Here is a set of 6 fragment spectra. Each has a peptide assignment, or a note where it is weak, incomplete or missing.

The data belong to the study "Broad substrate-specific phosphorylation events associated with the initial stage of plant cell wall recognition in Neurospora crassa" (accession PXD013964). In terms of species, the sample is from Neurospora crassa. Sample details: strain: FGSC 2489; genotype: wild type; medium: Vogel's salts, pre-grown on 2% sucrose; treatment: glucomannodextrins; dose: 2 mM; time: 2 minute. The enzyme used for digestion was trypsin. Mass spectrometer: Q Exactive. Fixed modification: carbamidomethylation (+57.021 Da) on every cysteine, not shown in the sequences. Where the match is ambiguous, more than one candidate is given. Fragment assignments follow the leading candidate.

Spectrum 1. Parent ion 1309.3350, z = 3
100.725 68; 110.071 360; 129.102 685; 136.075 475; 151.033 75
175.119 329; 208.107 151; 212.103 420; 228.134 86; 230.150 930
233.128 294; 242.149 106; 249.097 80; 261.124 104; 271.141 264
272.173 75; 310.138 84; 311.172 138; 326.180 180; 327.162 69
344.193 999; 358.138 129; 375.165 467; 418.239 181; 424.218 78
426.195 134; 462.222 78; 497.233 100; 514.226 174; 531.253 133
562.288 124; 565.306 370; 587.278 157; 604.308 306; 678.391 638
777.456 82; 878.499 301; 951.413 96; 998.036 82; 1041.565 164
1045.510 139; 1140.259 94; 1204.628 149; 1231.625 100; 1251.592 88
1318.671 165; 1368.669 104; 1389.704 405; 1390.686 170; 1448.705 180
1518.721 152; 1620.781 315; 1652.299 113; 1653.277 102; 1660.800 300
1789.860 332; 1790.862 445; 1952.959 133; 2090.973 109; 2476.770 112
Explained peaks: 175.119 = y1 +R; 418.239 = y4 +GVS; 565.306 = y5 +F; 678.391 = y6 +L; 777.456 = y7 +V; 878.499 = y8 +T; 1041.565 = y9 +Y; 1204.628 = y10 +Y; 1318.671 = y11 +N; 1389.704 = y12 +A; 1952.959 = y17; 1045.510 = y18^2 +H; 1790.862 = y32^2; 230.150 = b2 +TK; 344.193 = b3 +N; 604.308 = b5 +PY; 1652.299 = y30-NH3^2; 326.180 = b3-H2O; 327.162 = b3-NH3; 424.218 = b4-NH3; 587.278 = b5-NH3; 212.103 = int NP; 233.128 = int PY-CO; 242.149 = int LQ; 261.124 = int PY; 311.172 = int PNV; 375.165 = int NPY; 426.195 = int PNVD; 497.233 = int PNVDA; 110.071 = immonium H; 136.075 = immonium Y
Possible sequences:
- TKNPYPNVDAHSGVLLQHYGLTEANYYTVLFGVSR isolated at M+2 [85%]
- none of these [15%]
Modified residues: none
Chemical formula: C179H267N47O53
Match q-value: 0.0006

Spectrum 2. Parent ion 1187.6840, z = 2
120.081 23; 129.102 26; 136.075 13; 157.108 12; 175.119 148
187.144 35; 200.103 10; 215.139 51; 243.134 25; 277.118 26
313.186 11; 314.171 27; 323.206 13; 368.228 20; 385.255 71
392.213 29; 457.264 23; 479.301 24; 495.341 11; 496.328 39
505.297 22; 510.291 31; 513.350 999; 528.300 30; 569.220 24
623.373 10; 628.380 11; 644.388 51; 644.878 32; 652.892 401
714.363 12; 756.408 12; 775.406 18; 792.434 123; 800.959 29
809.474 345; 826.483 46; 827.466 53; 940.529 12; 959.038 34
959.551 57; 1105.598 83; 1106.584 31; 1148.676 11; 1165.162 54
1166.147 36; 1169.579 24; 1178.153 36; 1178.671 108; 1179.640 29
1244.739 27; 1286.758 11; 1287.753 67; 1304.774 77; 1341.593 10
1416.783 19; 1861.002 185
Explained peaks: 175.119 = y1 +R; 385.255 = y3 +PL; 513.350 = y4 +K; 628.380 = y5 +D; 826.483 = y7 +PT; 1304.774 = y11; 652.892 = y11^2; 809.474 = y14^2 +AIE; 959.038 = y17^2 +AID; 215.139 = b2 +TL; 457.264 = b4 +LE; 528.300 = b5 +A; 756.408 = b7 +ID; 940.529 = b9 +AI; 1861.002 = b17; 157.108 = y1-H2O; 368.228 = y3-NH3; 495.341 = y4-H2O; 496.328 = y4-NH3; 1286.758 = y11-H2O; 1287.753 = y11-NH3; 644.388 = y11-NH3^2; 1416.783 = y12-NH3; 800.959 = y14-NH3^2; 510.291 = b5-H2O; 623.373 = b6-H2O; 187.144 = a2; 1178.153 = prec-H2O^2; 1178.671 = prec-NH3^2; 243.134 = int LE; 314.171 = int LEA; 323.206 = int PPK
Possible sequences:
- TLLEAIDAIEPPKRPTDKPLR isolated at M+1 [99%]
Modified residues: none
Chemical formula: C106H181N29O32
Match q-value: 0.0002

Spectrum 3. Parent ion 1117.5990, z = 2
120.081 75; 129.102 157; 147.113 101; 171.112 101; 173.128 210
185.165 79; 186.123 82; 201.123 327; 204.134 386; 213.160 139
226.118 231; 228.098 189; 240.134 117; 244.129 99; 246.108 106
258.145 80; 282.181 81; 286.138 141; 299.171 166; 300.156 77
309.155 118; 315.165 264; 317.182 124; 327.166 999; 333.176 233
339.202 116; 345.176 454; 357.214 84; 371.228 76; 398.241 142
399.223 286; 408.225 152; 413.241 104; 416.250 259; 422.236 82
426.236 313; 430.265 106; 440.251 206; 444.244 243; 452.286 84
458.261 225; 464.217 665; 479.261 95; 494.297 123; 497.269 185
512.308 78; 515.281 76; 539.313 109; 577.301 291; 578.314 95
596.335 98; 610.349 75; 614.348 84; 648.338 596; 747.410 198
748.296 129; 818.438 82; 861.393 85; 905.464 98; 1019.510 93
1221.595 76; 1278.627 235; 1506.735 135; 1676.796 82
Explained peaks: 147.113 = y1 +K; 204.134 = y2 +G; 333.176 = y3 +E; 464.217 = y4 +M; 577.301 = y5 +I; 648.338 = y6 +A; 747.410 = y7 +V; 818.438 = y8 +A; 905.464 = y9 +S; 1019.510 = y10 +N; 1221.595 = y12 +TT; 1278.627 = y13 +G; 1506.735 = y15 +DL; 201.123 = b2 +VT; 258.145 = b3 +G; 345.176 = b4 +S; 444.244 = b5 +V; 614.348 = b7 +IG; 129.102 = y1-H2O; 186.123 = y2-H2O; 315.165 = y3-H2O; 240.134 = b3-H2O; 327.166 = b4-H2O; 426.236 = b5-H2O; 539.313 = b6-H2O; 596.335 = b7-H2O; 173.128 = a2; 317.182 = a4; 416.250 = a5; 171.112 = int IG; 185.165 = int VI-CO; 213.160 = int VI; 226.118 = int GSV-H2O; 228.098 = int TGS-H2O; 244.129 = int GSV; 246.108 = int TGS; 286.138 = int GID; 357.214 = int GSVI; 399.223 = int IGID
Possible sequences:
- VTGSVIGIDLGTTNSAVAIMEGK isolated at M+1 [99%]
Modified residues: none
Chemical formula: C95H165N25O34S
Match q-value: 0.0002

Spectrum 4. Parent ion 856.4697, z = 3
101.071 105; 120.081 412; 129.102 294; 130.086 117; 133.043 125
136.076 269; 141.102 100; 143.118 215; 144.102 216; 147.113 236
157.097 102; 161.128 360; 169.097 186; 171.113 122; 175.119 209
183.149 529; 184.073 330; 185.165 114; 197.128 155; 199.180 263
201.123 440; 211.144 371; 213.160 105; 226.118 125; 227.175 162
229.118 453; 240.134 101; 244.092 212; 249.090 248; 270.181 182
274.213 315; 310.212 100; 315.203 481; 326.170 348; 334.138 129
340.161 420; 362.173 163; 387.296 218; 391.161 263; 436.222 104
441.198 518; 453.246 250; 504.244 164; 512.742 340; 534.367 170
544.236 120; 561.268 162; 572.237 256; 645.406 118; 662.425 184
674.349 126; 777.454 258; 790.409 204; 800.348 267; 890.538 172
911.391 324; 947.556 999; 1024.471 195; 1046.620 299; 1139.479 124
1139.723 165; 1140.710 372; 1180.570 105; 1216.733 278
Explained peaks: nothing assigned
Possible sequences: not identified

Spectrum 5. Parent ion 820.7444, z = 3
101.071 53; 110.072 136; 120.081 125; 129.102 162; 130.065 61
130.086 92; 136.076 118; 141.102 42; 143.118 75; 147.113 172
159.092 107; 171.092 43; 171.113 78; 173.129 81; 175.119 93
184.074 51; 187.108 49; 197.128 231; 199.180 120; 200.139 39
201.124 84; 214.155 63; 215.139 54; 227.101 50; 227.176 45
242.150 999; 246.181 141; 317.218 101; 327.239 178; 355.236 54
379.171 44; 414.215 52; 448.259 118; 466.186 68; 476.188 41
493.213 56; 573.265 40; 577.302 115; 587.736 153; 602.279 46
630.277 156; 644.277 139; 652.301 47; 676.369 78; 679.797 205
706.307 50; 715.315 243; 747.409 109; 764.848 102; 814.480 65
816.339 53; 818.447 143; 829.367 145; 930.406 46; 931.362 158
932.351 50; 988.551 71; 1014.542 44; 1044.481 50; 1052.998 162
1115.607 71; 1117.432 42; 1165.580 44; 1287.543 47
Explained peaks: 147.113 = y1 +K; 246.181 = y2 +V; 317.218 = y3 +A; 448.259 = y4 +M; 577.302 = y5 +E; 676.369 = y6 +V; 747.409 = y7 +A; 818.447 = y8 +A; 988.551 = y10 +GL; 1052.998 = y20^2; 242.150 = b3 +AGL; 355.236 = b4 +I; 764.848 = b15^2; 129.102 = y1-H2O; 130.086 = y1-NH3; 1044.481 = y20-NH3^2; 101.071 = a2; 214.155 = a3; 327.239 = a4; 143.118 = int GL-CO; 171.113 = int GL; 199.180 = int LI-CO; 227.176 = int LI; 379.171 = int PGSH; 493.213 = int PGSHN; 630.277 = int PGSHNH; 110.072 = immonium H; 159.092 = immonium W
Possible sequences:
- AGLIPGSHNHGEDWGLAAVEMAVK isolated at M+1 [99%]
Modified residues: none
Chemical formula: C108H167N31O33S
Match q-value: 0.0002

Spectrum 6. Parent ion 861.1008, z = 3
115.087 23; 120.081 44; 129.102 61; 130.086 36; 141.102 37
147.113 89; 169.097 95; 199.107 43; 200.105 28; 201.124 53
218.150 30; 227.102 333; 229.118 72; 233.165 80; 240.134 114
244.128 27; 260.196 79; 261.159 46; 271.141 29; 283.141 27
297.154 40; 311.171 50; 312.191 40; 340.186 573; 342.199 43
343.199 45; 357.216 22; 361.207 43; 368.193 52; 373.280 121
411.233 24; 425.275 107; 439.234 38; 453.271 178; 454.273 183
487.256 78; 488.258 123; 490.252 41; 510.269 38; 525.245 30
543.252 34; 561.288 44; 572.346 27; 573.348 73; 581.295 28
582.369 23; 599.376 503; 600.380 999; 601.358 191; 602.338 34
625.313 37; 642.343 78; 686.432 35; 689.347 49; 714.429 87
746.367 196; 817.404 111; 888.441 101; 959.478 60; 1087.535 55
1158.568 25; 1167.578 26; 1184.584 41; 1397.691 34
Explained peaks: 147.113 = y1 +K; 218.150 = y2 +A; 361.207 = y3 +E[Methyl]; 490.252 = y4 +E; 561.288 = y5 +A; 689.347 = y7 +GA; 746.367 = y8 +G; 817.404 = y9 +A; 888.441 = y10 +A; 959.478 = y11 +A; 1087.535 = y13 +GA; 1158.568 = y14 +A; 1397.691 = y17 +PAA; 229.118 = b2 +DL; 342.199 = b3 +L; 642.343 = b6 +SNV; 1184.584 = b14; 129.102 = y1-H2O; 130.086 = y1-NH3; 343.199 = y3-H2O; 625.313 = b6-NH3; 201.124 = a2; 240.134 = int AAP; 244.128 = int VGS; 271.141 = int NVG; 311.171 = int AAAP; 368.193 = int PAAAG
Possible sequences:
- DLLSNVGSGGAAAAPAAAGAAAAGGAAEE[Methyl]AK [90%]
Modified residues: methylation on E29
Chemical formula: C107H177N33O41
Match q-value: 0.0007